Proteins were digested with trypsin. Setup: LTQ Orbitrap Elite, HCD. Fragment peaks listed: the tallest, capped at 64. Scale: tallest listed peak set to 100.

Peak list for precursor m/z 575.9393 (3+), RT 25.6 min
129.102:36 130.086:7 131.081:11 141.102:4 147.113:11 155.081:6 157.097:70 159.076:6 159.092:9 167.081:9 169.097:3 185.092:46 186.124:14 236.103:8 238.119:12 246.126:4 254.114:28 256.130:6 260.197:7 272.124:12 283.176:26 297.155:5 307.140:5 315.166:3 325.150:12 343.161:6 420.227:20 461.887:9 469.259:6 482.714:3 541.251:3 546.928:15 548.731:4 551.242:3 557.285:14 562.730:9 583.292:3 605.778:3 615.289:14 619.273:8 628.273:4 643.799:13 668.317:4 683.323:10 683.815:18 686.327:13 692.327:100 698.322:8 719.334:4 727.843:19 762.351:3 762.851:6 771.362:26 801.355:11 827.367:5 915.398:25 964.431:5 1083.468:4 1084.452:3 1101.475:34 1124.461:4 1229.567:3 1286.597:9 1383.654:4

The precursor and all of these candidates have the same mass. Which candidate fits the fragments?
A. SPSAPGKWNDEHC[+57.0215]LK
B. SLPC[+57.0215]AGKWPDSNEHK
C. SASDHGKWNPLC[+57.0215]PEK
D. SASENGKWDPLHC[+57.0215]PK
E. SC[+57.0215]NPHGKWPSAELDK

A. b and y ions that find a matching peak: 20 for A, 1 for B, 3 for C, 3 for D and 1 for E.

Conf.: 0.99
Annotation: 147.113 y1, 260.197 y2, 420.227 y3, 557.285 y4, 686.327 y5, 801.355 y6, 915.398 y7, 1101.475 y8, 551.242 y8 2+, 1229.567 y9, 615.289 y9 2+, 1286.597 y10, 643.799 y10 2+, 1383.654 y11, 692.327 y11 2+, 727.843 y12 2+, 771.362 y13 2+, 546.928 y14 3+, 185.092 b2, 272.124 b3, 343.161 b4, 129.102 y1-H2O, 130.086 y1-NH3, 668.317 y5-H2O, 1083.468 y8-H2O, 1084.452 y8-NH3, 683.323 y11-H2O 2+, 683.815 y11-NH3 2+, 719.334 y12-NH3 2+, 762.351 y13-H2O 2+, 762.851 y13-NH3 2+, 167.081 b2-H2O, 254.114 b3-H2O, 325.150 b4-H2O, 157.097 a2, 315.166 a4, 131.081 int. SA-CO, 141.102 int. AP-CO, 155.081 int. PG, 159.076 int. SA, 169.097 int. AP, 186.124 int. GK, 238.119 int. PSA-H2O, 256.130 int. PSA, 283.176 int. PGK, 698.322 int. PGKWND, 159.092 imm(W)